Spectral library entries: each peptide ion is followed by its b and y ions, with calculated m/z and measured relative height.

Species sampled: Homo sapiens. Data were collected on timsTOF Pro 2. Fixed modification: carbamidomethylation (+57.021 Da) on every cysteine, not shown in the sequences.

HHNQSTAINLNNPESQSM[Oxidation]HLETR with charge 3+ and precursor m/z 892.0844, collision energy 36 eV
275.125: 15 "b2", 388.675: 67 "b7²⁺", 389.168: 36 "b3"
401.697: 89 "y6²⁺", 405.209: 77 "y3", 502.239: 78 "b9²⁺"
517.227: 47 "b4", 518.293: 78 "y4", 552.759: 15 "y9²⁺"
604.259: 29 "b5", 665.806: 59 "y11²⁺", 672.824: 48 "b12²⁺"
705.306: 14 "b6", 721.350: 63 "b13²⁺", 722.828: 32 "y12²⁺"
776.343: 33 "b7", 779.849: 75 "y13²⁺", 785.871: 16 "b14²⁺"
836.391: 15 "y14²⁺", 889.420: 29 "y7", 889.427: 37 "b8"
893.413: 100 "y15²⁺", 893.417: 77 "b16²⁺", 1003.470: 30 "b9"
1010.451: 48 "b18²⁺", 1078.980: 66 "b19²⁺"

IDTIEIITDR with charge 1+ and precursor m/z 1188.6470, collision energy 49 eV
330.166: 73 "b3", 443.250: 100 "b4", 572.293: 50 "b5"
617.362: 57 "y5", 746.404: 75 "y6", 960.536: 86 "y8"

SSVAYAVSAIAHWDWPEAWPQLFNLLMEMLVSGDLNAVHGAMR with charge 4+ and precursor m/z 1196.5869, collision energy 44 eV
274.140: 39 "b3", 345.177: 17 "b4", 508.240: 67 "b5"
670.345: 15 "y6", 678.346: 20 "b7", 729.854: 100 "b14²⁺"
822.894: 64 "b15²⁺", 871.420: 73 "b16²⁺", 935.942: 36 "b17²⁺"
968.509: 32 "y9", 971.460: 52 "b18²⁺", 972.479: 62 "y18²⁺"
1020.536: 35 "b11", 1064.500: 17 "b19²⁺", 1157.595: 15 "b12"
1328.674: 73 "y24²⁺"

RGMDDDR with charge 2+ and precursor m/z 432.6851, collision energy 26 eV
290.146: 55 "y2", 345.170: 52 "b3", 405.173: 56 "y3"
460.197: 79 "b4", 520.200: 47 "y4", 575.224: 100 "b5"
651.240: 35 "y5", 690.251: 19 "b6", 708.262: 40 "y6"

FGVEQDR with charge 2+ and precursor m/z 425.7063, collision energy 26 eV
205.097: 5 "b2", 290.146: 6 "y2", 304.166: 5 "b3"
418.204: 53 "y3", 433.208: 8 "b4", 547.247: 71 "y4"
646.315: 92 "y5", 676.294: 7 "b6", 703.337: 100 "y6"

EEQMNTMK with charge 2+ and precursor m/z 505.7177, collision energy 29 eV
259.092: 29 "b2", 278.153: 12 "y2", 379.201: 53 "y3"
387.151: 39 "b3", 493.244: 83 "y4", 624.284: 100 "y5"
752.343: 37 "y6"

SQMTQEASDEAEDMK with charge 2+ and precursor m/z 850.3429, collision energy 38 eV
216.098: 51 "b2", 278.153: 37 "y2", 347.138: 100 "b3"
393.180: 28 "y3", 448.186: 82 "b4", 522.223: 40 "y4"
576.245: 29 "b5", 593.260: 17 "y5", 705.287: 58 "b6"
722.303: 26 "y6", 776.324: 35 "b7", 837.329: 28 "y7"
863.356: 20 "b8", 924.362: 16 "y8", 995.399: 16 "y9"
1124.441: 23 "y10", 1252.500: 10 "y11", 1353.547: 16 "y12"